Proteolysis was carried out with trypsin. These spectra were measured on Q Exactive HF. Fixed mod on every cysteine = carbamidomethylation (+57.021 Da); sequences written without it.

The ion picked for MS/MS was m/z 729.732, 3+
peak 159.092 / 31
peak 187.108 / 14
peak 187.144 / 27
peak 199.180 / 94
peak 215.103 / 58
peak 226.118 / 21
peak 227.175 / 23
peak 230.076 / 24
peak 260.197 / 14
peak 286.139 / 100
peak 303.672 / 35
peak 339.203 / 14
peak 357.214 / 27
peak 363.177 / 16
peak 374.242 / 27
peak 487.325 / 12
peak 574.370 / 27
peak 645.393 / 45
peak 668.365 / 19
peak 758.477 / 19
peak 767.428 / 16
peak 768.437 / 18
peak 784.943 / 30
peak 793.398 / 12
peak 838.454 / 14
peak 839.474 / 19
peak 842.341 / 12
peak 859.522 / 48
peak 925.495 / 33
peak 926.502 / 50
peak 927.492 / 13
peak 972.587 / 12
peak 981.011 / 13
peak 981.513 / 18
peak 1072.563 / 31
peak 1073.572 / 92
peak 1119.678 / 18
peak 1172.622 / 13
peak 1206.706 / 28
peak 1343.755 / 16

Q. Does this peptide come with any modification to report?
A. Nope.

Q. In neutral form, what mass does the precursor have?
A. The calculation (m/z − 1.00728) × 3 returns 2186.174 Da.

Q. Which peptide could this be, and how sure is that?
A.
1. LLDNYPQHSFITLASLNLK - 99%

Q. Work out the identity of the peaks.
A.
199.180  a2
227.175  b2
260.197  y2
357.214  y3-NH3
363.177  int(PQH)
374.242  y3
487.325  y4
645.393  y6
758.477  y7
784.943  y14 2+
859.522  y8
981.011  y17 2+
981.513  y17 2+ isotope
1119.678  y10
1206.706  y11

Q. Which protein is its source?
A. Aminoacyltransferase (IGS65_004440, A0AAX1K6G2), residues 223 to 241.

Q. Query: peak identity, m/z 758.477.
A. The peak at m/z 758.477 belongs to y7, i.e. the last 7 residues (LASLNLK), charge 1+.

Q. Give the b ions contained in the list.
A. b2.